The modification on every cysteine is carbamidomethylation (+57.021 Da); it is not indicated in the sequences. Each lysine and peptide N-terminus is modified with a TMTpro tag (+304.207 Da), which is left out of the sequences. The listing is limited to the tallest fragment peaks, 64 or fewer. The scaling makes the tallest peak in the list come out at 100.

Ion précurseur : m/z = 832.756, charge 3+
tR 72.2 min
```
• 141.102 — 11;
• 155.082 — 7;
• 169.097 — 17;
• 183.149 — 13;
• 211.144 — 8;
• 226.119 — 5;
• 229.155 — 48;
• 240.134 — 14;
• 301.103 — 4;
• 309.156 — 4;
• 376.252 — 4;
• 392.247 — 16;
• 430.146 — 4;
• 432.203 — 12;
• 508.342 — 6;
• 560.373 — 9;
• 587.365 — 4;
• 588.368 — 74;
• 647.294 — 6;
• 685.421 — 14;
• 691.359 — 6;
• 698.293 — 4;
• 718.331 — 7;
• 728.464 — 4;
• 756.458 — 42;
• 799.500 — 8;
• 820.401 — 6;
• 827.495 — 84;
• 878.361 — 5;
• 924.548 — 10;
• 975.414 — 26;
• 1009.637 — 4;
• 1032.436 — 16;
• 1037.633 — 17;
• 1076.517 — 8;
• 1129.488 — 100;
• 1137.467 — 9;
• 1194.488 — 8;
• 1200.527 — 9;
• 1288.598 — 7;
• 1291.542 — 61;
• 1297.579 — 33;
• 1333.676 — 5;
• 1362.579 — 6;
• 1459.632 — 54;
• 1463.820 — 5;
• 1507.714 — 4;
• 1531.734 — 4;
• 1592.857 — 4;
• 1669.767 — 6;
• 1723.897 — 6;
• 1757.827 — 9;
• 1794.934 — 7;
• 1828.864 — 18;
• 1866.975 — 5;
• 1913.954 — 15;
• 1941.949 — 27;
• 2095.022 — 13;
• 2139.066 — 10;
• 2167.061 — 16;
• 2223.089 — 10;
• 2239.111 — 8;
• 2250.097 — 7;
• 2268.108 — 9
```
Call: AGEEEQQPDSRPEALPGATPL
Confidence: firm
PTMs: only the fixed ones
Monoisotopic mass: 2495.2465 Da
Intensity explained: 20%
Cleavages seen: 11 of 20
Specificity: one end was not made by the enzyme
Ions assigned:
m/z 211.144: y(2)-H2O
m/z 229.155: y(2)
m/z 376.252: b(1)
m/z 691.359: b(4)
m/z 820.401: b(5)
m/z 1076.517: b(7)
m/z 1288.598: b(9)
m/z 1531.734: b(11)
m/z 1757.827: b(13)
m/z 1828.864: b(14)
m/z 1913.954: a(15)
m/z 1941.949: b(15)
m/z 2139.066: a(18)
m/z 2167.061: b(18)
m/z 2250.097: b(19)-H2O
m/z 2268.108: b(19)

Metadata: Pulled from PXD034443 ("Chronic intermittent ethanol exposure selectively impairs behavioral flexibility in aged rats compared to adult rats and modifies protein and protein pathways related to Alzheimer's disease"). The sample comes from Rattus norvegicus. Proteolytic enzyme: trypsin. Which instrument? Q Exactive HF.